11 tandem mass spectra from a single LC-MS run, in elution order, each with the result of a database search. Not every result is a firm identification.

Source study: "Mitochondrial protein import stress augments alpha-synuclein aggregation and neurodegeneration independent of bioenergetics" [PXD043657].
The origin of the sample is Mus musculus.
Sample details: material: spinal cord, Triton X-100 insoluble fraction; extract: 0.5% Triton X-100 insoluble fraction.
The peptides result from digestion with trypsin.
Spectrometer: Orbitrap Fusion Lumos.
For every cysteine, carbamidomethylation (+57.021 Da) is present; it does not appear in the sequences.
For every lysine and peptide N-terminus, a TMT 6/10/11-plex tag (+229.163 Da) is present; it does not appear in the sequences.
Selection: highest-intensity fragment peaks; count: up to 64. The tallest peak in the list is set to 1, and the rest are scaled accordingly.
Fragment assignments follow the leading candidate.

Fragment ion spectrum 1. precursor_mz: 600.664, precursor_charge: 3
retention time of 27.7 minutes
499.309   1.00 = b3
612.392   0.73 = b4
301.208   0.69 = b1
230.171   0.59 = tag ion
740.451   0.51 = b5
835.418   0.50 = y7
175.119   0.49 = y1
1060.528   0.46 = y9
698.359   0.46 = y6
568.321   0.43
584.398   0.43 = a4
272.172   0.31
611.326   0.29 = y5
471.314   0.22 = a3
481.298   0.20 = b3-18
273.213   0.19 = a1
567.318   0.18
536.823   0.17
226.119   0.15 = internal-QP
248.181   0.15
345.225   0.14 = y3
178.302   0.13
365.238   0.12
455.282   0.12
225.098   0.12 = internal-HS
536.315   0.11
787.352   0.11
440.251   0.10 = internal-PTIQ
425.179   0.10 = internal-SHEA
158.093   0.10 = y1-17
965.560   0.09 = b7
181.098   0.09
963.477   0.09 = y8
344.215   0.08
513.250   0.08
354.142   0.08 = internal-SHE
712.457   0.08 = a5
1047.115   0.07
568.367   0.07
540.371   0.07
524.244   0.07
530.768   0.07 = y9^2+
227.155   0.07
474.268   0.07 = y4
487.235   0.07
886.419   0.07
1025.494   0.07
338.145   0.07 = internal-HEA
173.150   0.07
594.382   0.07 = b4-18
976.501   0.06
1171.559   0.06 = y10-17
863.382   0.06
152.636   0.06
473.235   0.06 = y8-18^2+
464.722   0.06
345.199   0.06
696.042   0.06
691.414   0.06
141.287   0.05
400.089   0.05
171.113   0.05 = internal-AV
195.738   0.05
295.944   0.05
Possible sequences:
#1 APTIQPQHSHEAVR | very high
PTMs: only the fixed ones
Elemental formula: C75[13C]4H127N24[15N]O23

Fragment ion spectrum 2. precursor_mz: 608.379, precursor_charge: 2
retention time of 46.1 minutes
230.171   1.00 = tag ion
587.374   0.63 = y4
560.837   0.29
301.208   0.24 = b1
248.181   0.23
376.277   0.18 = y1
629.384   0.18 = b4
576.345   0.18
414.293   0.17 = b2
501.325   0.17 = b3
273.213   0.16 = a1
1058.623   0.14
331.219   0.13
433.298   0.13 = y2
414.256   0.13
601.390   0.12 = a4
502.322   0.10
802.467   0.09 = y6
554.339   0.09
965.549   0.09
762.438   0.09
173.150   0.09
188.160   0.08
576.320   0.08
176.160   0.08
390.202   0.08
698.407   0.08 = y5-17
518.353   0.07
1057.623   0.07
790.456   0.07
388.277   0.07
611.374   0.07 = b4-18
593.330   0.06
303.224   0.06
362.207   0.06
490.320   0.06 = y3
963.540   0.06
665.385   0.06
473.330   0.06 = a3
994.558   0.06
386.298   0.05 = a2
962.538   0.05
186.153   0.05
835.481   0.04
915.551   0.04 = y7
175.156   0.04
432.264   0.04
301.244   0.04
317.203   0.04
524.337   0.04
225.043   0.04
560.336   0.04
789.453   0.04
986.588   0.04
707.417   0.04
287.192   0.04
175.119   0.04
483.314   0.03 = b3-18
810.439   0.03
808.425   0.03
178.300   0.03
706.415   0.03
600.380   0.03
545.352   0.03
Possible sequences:
#1 ALSQPGGK | very high
PTMs: only the fixed ones
Elemental formula: C48[13C]8H96N12[15N]2O15

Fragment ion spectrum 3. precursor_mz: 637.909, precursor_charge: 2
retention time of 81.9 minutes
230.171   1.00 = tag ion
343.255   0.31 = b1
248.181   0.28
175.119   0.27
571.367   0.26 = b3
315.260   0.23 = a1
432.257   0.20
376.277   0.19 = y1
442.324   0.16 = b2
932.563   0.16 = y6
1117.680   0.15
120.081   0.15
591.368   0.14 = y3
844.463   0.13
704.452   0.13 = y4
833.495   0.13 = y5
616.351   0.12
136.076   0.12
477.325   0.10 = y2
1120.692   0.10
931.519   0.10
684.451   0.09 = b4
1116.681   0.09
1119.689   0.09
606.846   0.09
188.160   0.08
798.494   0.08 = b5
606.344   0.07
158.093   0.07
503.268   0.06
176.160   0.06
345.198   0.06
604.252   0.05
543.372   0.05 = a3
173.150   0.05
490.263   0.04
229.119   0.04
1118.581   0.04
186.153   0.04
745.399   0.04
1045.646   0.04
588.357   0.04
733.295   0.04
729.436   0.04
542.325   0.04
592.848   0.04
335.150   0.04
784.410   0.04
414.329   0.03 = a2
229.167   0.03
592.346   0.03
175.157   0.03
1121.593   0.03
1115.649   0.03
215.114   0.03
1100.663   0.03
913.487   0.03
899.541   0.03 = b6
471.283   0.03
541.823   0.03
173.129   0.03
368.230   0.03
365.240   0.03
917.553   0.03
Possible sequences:
#1 IVELNTK | very high
PTMs: only the fixed ones
Elemental formula: C52[13C]8H105N11[15N]2O16

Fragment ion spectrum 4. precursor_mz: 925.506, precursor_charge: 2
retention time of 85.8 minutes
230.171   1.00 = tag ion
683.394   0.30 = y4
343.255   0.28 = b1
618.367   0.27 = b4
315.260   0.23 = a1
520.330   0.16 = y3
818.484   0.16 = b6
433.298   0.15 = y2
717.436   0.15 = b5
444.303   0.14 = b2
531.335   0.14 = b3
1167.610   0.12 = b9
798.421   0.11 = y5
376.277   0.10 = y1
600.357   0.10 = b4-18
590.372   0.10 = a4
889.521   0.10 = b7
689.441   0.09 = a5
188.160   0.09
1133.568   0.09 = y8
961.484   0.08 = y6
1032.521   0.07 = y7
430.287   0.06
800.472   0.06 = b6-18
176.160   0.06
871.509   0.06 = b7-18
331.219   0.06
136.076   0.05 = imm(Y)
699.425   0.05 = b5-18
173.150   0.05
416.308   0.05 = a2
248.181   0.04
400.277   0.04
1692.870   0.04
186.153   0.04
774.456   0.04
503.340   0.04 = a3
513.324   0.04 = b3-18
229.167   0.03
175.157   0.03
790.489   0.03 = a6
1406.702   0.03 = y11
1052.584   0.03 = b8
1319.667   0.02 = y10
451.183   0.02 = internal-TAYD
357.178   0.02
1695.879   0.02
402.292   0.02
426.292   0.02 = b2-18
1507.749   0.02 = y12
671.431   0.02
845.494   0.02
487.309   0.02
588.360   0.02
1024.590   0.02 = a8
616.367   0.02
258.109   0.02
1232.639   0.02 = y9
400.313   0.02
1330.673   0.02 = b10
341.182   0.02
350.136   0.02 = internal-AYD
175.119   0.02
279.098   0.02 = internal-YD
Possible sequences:
#1 LTSSVTAYDYSGK | very high
PTMs: only the fixed ones
Elemental formula: C77[13C]8H134N16[15N]2O27

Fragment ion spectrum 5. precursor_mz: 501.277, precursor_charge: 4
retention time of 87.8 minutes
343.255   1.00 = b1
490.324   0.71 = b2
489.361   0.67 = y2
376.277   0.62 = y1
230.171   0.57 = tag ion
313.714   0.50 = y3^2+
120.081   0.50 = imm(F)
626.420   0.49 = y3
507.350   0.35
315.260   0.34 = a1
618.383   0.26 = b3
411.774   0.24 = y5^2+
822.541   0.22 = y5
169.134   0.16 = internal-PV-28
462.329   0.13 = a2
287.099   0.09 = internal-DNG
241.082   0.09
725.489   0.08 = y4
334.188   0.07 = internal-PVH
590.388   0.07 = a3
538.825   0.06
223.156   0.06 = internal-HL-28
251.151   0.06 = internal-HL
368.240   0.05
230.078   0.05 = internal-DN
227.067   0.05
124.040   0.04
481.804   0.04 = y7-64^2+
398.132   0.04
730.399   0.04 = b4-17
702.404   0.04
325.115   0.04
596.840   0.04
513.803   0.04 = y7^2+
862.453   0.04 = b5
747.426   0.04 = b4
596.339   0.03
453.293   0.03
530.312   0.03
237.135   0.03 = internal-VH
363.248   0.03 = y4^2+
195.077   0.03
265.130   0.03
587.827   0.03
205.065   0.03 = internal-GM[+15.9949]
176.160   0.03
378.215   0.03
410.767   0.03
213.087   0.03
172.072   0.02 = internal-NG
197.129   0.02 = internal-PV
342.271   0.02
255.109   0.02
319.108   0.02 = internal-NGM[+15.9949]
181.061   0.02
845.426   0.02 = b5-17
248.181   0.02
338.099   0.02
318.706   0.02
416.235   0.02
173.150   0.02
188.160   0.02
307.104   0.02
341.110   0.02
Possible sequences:
#1 LFQEDNGM[+15.9949]PVHLK | very high
PTMs: oxidation on M8
Elemental formula: C84[13C]8H146N20[15N]2O25S

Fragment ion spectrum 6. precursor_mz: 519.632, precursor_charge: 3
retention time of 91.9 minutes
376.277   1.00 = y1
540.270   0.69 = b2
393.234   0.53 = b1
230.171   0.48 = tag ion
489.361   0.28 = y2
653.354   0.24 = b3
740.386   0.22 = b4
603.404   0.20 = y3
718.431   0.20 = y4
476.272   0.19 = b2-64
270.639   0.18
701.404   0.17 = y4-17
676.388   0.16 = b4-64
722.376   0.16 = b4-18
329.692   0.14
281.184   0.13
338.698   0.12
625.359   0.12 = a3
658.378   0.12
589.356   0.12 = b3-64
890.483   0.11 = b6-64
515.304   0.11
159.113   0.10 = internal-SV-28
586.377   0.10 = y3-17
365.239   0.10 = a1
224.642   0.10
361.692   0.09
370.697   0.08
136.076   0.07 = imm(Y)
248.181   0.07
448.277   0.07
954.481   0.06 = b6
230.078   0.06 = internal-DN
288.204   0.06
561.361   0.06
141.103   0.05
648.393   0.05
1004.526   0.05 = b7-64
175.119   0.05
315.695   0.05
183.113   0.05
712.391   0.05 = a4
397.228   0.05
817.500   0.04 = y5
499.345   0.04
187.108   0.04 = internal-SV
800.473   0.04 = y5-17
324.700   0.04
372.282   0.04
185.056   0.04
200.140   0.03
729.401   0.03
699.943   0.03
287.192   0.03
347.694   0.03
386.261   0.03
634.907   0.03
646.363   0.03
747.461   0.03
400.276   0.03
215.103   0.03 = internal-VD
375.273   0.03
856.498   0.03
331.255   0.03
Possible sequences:
#1 YM[+15.9949]LSVDNLK | very high
PTMs: oxidation on M2
Elemental formula: C64[13C]8H119N13[15N]2O20S

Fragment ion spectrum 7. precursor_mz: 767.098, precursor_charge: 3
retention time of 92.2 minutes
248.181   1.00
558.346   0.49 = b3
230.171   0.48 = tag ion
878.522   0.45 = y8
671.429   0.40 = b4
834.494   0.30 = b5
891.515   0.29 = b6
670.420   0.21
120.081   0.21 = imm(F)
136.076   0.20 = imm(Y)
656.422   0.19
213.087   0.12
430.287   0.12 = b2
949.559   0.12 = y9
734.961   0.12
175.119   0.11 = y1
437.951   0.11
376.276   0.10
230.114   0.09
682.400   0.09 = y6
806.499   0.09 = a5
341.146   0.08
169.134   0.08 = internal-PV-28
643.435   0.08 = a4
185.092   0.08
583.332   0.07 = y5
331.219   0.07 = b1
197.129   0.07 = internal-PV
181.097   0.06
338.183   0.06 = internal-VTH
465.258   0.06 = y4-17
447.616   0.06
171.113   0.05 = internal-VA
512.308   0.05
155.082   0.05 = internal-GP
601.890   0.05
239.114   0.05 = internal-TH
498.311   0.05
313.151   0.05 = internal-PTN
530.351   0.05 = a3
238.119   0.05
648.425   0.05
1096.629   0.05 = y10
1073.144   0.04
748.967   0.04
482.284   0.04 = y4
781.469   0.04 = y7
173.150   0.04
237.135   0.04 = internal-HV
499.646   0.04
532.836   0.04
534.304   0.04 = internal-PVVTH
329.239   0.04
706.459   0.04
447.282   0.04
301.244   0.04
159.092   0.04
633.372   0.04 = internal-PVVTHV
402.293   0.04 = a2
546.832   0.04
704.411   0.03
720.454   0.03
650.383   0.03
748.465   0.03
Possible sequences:
#1 TVQLYGPTNFAPVVTHVAR | very high
PTMs: only the fixed ones
Elemental formula: C103[13C]4H168N27[15N]O28

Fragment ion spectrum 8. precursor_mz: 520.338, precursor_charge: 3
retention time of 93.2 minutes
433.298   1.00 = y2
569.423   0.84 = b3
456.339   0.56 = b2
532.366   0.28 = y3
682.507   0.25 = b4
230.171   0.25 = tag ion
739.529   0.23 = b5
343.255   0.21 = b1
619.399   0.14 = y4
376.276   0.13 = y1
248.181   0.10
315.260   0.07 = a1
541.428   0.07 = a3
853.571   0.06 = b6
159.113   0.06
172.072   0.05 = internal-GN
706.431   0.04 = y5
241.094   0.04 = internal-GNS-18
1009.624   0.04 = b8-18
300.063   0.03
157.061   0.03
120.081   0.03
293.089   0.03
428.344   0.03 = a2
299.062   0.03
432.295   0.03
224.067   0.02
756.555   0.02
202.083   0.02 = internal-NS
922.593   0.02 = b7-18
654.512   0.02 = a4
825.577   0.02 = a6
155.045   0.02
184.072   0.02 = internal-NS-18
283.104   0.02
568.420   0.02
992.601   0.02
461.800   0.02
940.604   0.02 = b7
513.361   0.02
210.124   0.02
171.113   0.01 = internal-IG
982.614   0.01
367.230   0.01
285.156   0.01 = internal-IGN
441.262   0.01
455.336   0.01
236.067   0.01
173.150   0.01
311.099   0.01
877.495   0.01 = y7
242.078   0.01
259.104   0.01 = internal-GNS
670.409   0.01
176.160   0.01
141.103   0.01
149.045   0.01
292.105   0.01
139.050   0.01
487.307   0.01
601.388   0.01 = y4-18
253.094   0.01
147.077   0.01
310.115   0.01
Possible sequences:
#1 LLIIGNSSVGK | very low
#2 LLLIGNSSVGK | very low
#3 ILIIGNSSVGK | very low
The I/L forms fit the peaks equally well.

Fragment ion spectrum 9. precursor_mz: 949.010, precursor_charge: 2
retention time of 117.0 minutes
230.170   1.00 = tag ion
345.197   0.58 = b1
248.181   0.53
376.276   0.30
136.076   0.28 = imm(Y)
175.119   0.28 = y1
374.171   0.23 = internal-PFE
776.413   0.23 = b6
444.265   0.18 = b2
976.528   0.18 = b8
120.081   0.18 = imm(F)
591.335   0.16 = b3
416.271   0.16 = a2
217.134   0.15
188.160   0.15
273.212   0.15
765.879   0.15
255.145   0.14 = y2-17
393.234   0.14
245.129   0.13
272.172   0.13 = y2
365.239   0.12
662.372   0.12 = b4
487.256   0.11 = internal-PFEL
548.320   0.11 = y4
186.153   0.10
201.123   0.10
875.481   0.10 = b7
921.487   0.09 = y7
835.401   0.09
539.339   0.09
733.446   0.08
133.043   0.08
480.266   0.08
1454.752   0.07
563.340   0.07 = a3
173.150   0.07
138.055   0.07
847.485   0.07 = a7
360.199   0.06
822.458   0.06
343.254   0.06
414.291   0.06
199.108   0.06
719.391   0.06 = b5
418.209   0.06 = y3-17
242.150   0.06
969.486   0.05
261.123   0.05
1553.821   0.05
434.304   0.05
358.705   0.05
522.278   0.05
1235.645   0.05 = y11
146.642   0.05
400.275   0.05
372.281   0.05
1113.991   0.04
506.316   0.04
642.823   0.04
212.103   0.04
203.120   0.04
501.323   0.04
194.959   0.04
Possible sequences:
#1 DVFAGGVTPFELYPR | very high
PTMs: only the fixed ones
Elemental formula: C87[13C]4H134N19[15N]O24

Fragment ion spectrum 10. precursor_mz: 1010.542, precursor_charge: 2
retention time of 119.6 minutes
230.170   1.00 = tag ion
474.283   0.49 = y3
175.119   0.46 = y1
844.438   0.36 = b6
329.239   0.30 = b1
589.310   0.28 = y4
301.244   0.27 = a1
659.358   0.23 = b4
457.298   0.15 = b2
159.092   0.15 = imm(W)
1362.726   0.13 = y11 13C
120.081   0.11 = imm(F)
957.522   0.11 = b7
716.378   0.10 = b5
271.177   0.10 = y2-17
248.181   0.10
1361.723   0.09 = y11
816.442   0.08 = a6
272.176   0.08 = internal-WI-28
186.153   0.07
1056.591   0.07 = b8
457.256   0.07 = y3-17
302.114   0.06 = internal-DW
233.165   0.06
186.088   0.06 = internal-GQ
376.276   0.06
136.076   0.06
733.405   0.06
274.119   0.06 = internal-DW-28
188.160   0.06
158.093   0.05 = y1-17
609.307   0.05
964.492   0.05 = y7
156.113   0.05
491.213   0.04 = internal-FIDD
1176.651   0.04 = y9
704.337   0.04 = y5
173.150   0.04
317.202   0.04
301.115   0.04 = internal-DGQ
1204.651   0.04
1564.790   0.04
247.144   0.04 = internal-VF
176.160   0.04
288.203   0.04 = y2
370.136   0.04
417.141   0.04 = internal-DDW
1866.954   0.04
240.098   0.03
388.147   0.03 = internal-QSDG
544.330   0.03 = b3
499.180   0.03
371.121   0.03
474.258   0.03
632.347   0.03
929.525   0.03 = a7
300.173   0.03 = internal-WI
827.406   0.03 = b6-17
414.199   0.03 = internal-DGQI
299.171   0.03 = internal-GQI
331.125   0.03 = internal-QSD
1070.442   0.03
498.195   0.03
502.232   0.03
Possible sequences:
#1 VQSDGQIVFIDDWIR | very high
PTMs: only the fixed ones
Elemental formula: C89[13C]4H143N22[15N]O27

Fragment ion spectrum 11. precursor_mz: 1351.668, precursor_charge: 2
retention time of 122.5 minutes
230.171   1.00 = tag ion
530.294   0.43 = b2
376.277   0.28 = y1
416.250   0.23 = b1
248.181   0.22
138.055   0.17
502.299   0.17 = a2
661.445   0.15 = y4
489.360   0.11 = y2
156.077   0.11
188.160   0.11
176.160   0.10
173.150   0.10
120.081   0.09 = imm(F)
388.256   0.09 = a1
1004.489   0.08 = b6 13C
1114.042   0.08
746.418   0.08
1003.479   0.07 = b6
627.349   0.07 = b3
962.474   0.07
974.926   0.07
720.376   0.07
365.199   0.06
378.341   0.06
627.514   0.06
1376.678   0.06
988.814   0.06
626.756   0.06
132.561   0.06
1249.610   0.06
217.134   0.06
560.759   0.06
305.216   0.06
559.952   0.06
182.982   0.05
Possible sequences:
#1 WNPFNDFEIASCSEDATIK | high
PTMs: only the fixed ones
Elemental formula: C115[13C]8H182N26[15N]2O38S